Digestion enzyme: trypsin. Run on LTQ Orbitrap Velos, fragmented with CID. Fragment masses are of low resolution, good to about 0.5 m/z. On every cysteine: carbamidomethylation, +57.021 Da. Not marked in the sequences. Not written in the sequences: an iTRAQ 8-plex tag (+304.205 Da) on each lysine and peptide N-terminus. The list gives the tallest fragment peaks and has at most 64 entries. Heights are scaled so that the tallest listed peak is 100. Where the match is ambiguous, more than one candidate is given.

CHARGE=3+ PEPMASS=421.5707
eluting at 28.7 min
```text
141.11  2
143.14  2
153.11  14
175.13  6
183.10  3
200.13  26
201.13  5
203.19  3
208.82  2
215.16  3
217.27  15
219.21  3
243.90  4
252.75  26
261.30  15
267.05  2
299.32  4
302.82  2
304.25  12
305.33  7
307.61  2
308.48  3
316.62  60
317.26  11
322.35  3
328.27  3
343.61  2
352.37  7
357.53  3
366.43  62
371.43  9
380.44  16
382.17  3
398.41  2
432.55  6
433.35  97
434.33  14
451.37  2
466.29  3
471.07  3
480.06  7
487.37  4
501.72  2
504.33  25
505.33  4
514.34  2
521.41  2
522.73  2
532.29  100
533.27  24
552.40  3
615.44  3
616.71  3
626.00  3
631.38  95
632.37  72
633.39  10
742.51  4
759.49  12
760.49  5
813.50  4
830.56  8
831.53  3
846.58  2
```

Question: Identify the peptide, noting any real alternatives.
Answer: QAQVDLER
Chance of being right: 99%

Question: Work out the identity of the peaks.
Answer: y1 (175.13), b1^2 (217.27), b2^2 (252.75), y2 (304.25), y5^2 (316.62), b4^2 (366.43), y6-18^2 (371.43), y6^2 (380.44), b1 (433.35), b1 iso1 (434.33), b2-17 (487.37), b2 (504.33), b2 iso1 (505.33), y4-18 (514.34), y4 (532.29), y4 iso1 (533.27), b3-17 (615.44), y5 (631.38), y6 (759.49), y6 iso1 (760.49), y7 (830.56), y7 iso1 (831.53), b5 (846.58)

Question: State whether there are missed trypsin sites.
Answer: No missed sites.